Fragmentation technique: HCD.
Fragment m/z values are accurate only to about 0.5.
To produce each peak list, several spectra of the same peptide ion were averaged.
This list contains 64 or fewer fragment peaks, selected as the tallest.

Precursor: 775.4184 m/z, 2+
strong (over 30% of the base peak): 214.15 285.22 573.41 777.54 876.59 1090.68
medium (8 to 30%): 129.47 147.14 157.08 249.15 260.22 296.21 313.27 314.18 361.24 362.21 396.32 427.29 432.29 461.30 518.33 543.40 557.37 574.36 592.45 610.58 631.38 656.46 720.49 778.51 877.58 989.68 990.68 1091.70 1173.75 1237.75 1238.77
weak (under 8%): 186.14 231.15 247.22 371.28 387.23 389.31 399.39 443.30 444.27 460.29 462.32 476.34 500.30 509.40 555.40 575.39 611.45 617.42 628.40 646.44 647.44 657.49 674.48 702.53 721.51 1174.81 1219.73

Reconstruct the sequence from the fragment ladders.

The neutral mass of the precursor (m/z 775.4184, 2+) is 1548.822 Da.

Take water plus a proton (19.018) as the start and read the y series from the C-terminus:
y1 147.14: +128.12 = K/Q
y2 260.22: +113.08 = L/I
y3 389.31: +129.09 = E
y4 476.34: +87.03 = S
y5 573.41: +97.07 = P
y6 720.49: +147.08 = F
y7 777.54: +57.05 = G
y8 876.59: +99.05 = V
y9 989.68: +113.09 = L/I
y10 1090.68: +101.00 = T
y11 1237.75: +147.07 = maybe F, or M(+15.99)
Step from the final y ion to the whole peptide (MH+): 312.08 = maybe R + R

Here is the b series, read from the N-terminus and starting from a proton (1.007):
b? 157.08: +156.07 = a gap that may be R, or G + V (this step gives no order)
b? 214.15: +57.07 = G
b? 313.27: +99.12 = V
b? 460.29: +147.02 = maybe F, or M(+15.99)
b? 674.48: +214.19 = a gap that may be D + V, or L/I + T (this step gives no order)

Result: <156.07>GV<147.02>TLVGFPSEL(K/Q), incomplete where a mass is shown. Each L may be isoleucine.

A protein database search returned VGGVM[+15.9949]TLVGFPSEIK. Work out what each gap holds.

VG weighs 156.090, for the gap of 156.07.
M[+15.9949] weighs 147.035, for the gap of 147.02.
Calculated mass 1548.822 Da; observed 1548.822 Da.

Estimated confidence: firm, 99%
Ions assigned:
147.14,y1
260.22,y2
389.31,y3
476.34,y4
573.41,y5
720.49,y6
777.54,y7
876.59,y8
989.68,y9
1090.68,y10
1237.75,y11
157.08,b2
214.15,b3
313.27,b4
460.29,b5
674.48,b7
371.28,y3-H2O
555.40,y5-H2O
702.53,y6-H2O
1219.73,y11-H2O
610.58,y11-H2O(2+)
296.21,b4-NH3
443.30,b5-NH3
543.40,b6-H2O
656.46,b7-H2O
186.14,a3
285.22,a4
432.29,a5
646.44,a7
574.36,y5 13C
657.49,b7-H2O 13C
721.51,y6 13C
778.51,y7 13C
877.58,y8 13C
990.68,y9 13C
1091.70,y10 13C
1238.77,y11 13C